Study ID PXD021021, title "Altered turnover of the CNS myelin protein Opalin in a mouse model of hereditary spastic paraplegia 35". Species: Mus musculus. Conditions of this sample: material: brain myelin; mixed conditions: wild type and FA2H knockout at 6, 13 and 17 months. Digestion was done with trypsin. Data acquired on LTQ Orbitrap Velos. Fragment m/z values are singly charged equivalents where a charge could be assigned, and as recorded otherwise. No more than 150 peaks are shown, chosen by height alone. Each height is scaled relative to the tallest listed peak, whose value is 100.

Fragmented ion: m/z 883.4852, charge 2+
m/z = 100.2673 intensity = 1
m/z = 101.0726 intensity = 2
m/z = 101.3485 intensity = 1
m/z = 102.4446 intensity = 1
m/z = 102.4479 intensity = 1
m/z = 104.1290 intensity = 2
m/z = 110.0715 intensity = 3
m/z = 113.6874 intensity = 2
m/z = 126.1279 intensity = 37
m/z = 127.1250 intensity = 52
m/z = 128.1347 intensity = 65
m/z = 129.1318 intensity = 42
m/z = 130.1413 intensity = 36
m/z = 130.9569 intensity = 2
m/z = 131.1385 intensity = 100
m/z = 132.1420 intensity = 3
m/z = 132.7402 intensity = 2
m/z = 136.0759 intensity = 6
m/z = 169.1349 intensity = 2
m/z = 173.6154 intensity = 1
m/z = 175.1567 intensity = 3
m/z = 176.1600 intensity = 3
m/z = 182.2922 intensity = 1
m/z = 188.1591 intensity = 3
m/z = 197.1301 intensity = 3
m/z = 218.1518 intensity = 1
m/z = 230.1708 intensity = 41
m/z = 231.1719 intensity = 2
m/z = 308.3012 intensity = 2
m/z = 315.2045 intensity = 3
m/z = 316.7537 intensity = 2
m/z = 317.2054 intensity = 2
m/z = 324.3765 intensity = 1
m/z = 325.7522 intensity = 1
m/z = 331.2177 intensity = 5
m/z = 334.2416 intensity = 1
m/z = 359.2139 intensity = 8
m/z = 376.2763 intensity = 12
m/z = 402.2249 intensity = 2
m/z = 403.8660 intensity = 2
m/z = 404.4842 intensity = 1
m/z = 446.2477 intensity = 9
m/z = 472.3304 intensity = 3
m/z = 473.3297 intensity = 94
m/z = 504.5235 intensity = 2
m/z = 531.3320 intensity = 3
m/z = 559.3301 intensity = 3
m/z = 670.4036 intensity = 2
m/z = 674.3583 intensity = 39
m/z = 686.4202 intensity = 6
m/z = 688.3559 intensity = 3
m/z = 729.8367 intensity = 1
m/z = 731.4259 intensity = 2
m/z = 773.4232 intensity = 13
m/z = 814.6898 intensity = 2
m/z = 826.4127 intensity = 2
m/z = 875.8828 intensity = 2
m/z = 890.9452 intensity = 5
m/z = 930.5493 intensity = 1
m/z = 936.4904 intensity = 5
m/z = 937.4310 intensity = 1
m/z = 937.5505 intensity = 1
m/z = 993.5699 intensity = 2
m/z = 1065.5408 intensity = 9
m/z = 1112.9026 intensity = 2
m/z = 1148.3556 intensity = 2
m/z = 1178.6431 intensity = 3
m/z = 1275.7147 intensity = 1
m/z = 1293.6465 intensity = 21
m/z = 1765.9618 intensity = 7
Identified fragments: 376.2763 is y1 | 473.3297 is y2 | 359.2139 is b1 | 446.2477 is b2 | 559.3301 is b3 | 674.3583 is b4 | 773.4232 is b5 | 936.4904 is b6 | 1065.5408 is b7 | 1293.6465 is b9 | 331.2177 is a1 | 531.3320 is a3 | 1765.9618 is p | 136.0759 is immonium Y | 230.1708 is tag ion | 126.1279 is reporter ion | 127.1250 is reporter ion | 128.1347 is reporter ion | 129.1318 is reporter ion | 130.1413 is reporter ion | 131.1385 is reporter ion | 132.1420 is reporter ion+i | 231.1719 is tag ion+i
Candidate: [+229.1629]-ESLDVYELDPK[+229.1629]
Probability: 0.99
Could also be: none close
Molecular formula: C74[13C]8H130N14[15N]2O26; Error: +0.4 ppm; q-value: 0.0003; Source protein: Acid ceramidase (Asah1, Q9WV54); Taxon: Mus musculus; Precursor neutral mass: 1764.956 Da; Order taken from the database: L8-D9